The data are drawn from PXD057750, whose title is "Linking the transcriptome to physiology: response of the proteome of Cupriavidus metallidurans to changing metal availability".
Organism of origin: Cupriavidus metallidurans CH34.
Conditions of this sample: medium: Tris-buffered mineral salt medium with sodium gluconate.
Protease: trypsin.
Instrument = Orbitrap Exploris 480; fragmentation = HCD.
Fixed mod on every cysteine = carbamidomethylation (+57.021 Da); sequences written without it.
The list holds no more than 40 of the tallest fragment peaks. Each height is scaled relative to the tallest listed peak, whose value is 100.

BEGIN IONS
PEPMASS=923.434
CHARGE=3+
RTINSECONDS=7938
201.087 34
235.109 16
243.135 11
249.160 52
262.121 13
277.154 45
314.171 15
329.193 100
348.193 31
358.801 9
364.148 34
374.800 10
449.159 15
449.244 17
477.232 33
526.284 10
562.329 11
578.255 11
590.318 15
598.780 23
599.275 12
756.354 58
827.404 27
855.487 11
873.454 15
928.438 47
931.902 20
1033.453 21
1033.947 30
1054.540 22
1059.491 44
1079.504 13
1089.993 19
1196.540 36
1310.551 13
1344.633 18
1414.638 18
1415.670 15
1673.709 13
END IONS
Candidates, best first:
1. IYAELIGFGMSGDAFHMTAPNTDGPR - secure
Intensity explained: 76%
Bonds covered: 13 of 25
Protein match: 3-oxoacyl-[acyl-carrier-protein] synthase 2 (fabF, Q1LKM3)
Observed mass: 2767.280 Da
Fragment ions:
mz,ion
201.087,int AE
235.109,int YA
243.135,int EL
249.160,a2
277.154,b2
314.171,int AEL
329.193,y3
348.193,b3
364.148,int YAE
477.232,b4
590.318,b5
598.780,y11^2+
756.354,y7
827.404,y8
928.438,y9
1033.453,y20^2+
1033.947,y20^2+ M+1
1059.491,y10
1089.993,y21^2+
1196.540,y11
1414.638,y13
1673.709,y16